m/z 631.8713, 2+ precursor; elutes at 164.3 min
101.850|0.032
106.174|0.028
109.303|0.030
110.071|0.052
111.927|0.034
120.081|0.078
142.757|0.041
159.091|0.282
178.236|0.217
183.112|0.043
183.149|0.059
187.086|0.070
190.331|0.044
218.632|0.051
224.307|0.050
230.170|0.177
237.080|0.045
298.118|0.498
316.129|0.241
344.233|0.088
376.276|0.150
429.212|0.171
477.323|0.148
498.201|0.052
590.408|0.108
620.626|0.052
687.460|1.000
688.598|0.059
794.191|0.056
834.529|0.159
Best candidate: [Acetyl]-SWLFPLTK[TMT6plex] (prob. 0.99)
Modified residues: acetylation on the N-terminus and a TMT 6/10/11-plex tag on K8
Formula: C60[13C]4H96N11[15N]O14
Precursor error: +0.6 ppm
Explained intensity: 75%
Bond coverage: 6 of 7
Explained peaks:
ion	m/z
imm. F	120.08
imm. W	159.09
intact tag	230.17
b2-H2O	298.12
b2	316.13
y4²⁺	344.23
y1	376.28
b3	429.21
y2	477.32
y3	590.41
y4	687.46
y5	834.53

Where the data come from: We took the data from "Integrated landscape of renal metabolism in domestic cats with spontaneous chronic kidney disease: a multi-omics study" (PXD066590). This one is from Felis catus. The sample: material: kidney medulla. The proteins had been digested by trypsin. Data acquired on Orbitrap Fusion Lumos.